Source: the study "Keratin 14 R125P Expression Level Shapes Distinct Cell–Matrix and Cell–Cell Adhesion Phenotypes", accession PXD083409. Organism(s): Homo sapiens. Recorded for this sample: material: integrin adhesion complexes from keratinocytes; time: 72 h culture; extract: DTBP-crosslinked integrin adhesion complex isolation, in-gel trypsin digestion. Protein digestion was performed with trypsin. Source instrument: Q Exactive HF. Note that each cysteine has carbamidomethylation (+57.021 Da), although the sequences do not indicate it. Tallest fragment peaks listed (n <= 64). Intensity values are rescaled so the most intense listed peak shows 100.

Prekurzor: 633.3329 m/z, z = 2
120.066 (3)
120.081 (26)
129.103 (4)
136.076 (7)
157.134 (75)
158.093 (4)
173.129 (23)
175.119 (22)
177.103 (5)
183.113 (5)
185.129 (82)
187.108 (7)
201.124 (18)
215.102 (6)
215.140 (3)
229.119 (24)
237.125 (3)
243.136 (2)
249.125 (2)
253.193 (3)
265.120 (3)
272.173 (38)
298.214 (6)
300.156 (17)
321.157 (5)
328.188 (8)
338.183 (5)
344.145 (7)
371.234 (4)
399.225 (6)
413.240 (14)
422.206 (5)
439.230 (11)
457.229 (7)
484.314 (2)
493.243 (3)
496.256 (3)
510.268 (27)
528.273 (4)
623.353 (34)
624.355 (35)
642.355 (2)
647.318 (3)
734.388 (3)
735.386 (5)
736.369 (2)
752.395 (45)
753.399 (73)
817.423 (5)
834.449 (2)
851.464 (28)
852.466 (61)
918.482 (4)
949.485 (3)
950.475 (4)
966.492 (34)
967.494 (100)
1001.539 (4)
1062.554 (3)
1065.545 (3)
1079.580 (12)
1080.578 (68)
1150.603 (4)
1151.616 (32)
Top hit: SIFTGLM[+15.9949]IDPR
Posterior probability: 0.90
Formula: C56H92N14O17S
Calculated monoisotopic mass: 1264.6486 Da
Precursor mass error: +2.1 ppm
Intensity explained: 14%
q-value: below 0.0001
Peak assignments: 120.081 imm. F | 158.093 y1-NH3 | 173.129 a2 | 175.119 y1 | 183.113 b2-H2O | 201.124 b2 | 272.173 y2 | 647.318 y5 | 817.423 y7 | 918.482 y8 | 1001.539 y9-CH4SO | 1065.545 y9